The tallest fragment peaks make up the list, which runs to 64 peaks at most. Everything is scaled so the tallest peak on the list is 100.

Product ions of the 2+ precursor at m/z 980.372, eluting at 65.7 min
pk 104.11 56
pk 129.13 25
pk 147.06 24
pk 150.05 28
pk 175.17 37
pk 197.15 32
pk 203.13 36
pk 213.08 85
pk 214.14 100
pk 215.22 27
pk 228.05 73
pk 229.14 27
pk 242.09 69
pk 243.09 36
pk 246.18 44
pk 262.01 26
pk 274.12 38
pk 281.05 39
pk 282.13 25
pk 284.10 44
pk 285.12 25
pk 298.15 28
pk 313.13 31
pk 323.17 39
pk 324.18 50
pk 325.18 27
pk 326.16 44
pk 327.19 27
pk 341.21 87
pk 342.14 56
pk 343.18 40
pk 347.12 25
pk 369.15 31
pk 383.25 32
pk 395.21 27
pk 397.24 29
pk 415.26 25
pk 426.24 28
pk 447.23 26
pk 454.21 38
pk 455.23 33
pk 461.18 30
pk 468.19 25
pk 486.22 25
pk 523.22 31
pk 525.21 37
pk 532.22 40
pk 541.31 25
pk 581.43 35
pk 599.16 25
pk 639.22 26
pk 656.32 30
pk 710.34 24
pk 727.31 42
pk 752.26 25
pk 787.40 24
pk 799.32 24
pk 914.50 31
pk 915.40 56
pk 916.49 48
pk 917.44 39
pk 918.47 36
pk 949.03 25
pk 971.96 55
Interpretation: SDAPDLGAAGGMGGM(ox)GGM(ox)GGMM - 0.40 or SDAPDLGAAGGM(ox)GGM(ox)GGMGGMM - 0.30 or SDAPDLGAAGGM(ox)GGMGGM(ox)GGMM - 0.15
Observed mass: 1958.729 Da
Assigned peaks for the leading candidate: 150.05 is y1 | 281.05 is y2 | 395.21 is y4 | 203.13 is b2 | 274.12 is b3 | 486.22 is b5 | 727.31 is b8 | 468.19 is b5-H2O | 175.17 is a2 | 246.18 is a3 | 599.16 is y6 or b6 | 639.22 is y7-NH3 or b7-NH3 | 656.32 is b7 or y7 | 104.11 is Imm-M

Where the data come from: Sample origin: Salmonella phage SPN3US. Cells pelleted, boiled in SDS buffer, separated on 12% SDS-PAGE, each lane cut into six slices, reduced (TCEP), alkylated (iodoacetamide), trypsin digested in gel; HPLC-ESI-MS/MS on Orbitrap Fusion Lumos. Recorded for this sample: material: cells; medium: M9CA medium with glucose. enzyme=trypsin. MS instrument: Orbitrap Fusion Lumos. Expect fragment mass errors of up to 0.5 m/z.